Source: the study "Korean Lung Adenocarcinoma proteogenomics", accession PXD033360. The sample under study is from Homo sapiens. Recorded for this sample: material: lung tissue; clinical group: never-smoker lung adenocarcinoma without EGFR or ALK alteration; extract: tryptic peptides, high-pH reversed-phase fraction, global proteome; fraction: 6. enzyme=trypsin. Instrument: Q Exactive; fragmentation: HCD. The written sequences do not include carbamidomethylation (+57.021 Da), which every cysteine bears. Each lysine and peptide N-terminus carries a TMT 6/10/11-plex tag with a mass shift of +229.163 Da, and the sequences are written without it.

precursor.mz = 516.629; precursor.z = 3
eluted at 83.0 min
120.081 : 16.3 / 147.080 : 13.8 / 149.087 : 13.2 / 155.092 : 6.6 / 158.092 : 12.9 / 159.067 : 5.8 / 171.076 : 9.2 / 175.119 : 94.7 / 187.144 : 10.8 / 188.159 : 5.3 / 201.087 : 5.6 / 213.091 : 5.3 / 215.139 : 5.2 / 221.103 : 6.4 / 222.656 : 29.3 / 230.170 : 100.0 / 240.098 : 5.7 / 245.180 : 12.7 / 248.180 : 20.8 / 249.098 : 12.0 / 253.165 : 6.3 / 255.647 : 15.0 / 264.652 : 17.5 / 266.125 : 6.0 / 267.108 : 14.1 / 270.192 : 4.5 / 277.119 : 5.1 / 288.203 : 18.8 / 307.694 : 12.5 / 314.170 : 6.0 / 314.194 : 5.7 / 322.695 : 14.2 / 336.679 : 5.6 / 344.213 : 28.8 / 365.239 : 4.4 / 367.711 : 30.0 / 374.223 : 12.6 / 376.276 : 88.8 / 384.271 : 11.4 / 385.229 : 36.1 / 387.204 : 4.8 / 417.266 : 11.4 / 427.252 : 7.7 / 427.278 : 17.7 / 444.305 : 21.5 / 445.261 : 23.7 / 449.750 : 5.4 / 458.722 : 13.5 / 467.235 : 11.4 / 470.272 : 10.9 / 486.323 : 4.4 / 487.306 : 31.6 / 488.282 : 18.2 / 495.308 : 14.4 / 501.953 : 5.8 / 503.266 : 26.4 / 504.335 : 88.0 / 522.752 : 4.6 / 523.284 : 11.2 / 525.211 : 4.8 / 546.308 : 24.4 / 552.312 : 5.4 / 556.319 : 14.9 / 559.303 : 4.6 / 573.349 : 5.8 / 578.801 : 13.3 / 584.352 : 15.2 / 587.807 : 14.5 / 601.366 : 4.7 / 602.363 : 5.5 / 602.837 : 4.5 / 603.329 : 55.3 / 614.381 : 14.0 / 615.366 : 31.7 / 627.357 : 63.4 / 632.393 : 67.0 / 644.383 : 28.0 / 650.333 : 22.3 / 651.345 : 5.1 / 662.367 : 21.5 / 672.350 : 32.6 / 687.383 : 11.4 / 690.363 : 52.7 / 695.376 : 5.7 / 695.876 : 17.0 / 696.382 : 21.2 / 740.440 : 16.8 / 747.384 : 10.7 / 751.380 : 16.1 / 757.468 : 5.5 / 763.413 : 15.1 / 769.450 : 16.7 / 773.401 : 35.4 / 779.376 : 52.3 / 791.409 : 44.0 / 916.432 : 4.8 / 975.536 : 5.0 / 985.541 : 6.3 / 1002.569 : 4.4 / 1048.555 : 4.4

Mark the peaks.
y1 = 175.119 | y3 = 444.305 | y3(2+) = 222.656 | y4 = 573.349 | y5 = 644.383 | y5(2+) = 322.695 | y6 = 757.468 | y9 = 1002.569 | y10(2+) = 552.312 | y11(2+) = 602.837 | b1 = 344.213 | b2 = 445.261 | b3 = 546.308 | b4 = 603.329 | b5 = 690.363 | b6 = 791.409 | b8 = 975.536 | b11(2+) = 687.383 | y1-NH3 = 158.092 | y2-NH3 = 314.194 | y3-NH3 = 427.278 | y4-NH3 = 556.319 | y5-NH3 = 627.357 | y6-NH3 = 740.440 | y9-NH3 = 985.541 | b2-H2O = 427.252 | b5-H2O = 672.350 | b6-H2O = 773.401 | a2 = 417.266 | a5 = 662.367 | a6 = 763.413 | IAE internal = 314.170 | AEIR internal = 470.272 | intact tag = 230.170

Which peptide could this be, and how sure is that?
NTTGSTIAEIRR 99%

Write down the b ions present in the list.
b1, b2, b3, b4, b5, b6, b8 and b11.

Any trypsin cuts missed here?
Missed sites: 1, after R11.

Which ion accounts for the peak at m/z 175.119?
The peak at m/z 175.119 is the ion y1, which here means the last residue (R), charge 1+.